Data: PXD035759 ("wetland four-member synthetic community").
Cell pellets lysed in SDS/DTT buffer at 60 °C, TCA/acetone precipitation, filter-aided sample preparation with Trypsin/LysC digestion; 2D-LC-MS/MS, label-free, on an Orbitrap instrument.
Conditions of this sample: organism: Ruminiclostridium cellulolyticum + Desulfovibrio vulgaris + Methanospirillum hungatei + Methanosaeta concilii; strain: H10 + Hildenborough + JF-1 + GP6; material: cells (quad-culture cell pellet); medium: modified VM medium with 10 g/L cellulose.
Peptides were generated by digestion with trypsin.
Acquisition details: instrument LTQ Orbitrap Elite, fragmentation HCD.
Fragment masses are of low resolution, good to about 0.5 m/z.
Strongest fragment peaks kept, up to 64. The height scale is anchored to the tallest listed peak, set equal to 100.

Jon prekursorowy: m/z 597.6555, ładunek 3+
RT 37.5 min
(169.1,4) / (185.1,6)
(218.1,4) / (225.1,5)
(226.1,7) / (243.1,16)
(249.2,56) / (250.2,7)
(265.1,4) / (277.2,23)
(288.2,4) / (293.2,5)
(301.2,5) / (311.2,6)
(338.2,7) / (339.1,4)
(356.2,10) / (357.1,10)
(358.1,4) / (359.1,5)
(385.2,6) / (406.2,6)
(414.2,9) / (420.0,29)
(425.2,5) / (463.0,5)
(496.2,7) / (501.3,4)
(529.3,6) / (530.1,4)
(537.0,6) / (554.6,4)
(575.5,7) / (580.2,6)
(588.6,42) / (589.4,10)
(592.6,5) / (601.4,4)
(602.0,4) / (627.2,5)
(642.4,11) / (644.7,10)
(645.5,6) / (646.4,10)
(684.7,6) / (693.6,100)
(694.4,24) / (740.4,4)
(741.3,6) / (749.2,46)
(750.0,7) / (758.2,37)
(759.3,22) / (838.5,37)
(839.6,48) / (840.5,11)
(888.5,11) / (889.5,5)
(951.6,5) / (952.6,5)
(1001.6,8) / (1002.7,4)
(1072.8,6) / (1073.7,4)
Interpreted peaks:
y2: 218.1
y5²⁺: 288.2
y6: 646.4
y8: 888.5
y9: 1001.6
y9²⁺: 501.3
y10: 1072.8
y10²⁺: 537.0
y11²⁺: 601.4
y12²⁺: 644.7
y13²⁺: 693.6
y14²⁺: 758.2
y15²⁺: 839.6
b2: 277.2
b3: 406.2
y3-H2O: 301.2
a2: 249.2
y8 isotope: 889.5
y9 isotope: 1002.7
y10 isotope: 1073.7
Proposed sequence: LYEPSEALELAQKTAK
Certainty: 99%
Other possibilities: none found
PTMs: none; Theoretical neutral mass: 1789.9462 Da; Precursor mass error: -0.8 ppm; Matched intensity: 45%; Backbone bonds with an ion: 11 of 15; Protein: Large ribosomal subunit protein uL1 (rplA, B8I5M9); Species: Ruminiclostridium cellulolyticum; Measured neutral mass: 1789.945 Da; Stretches of unproven order: E9-L10, Q12-T14, A15-K16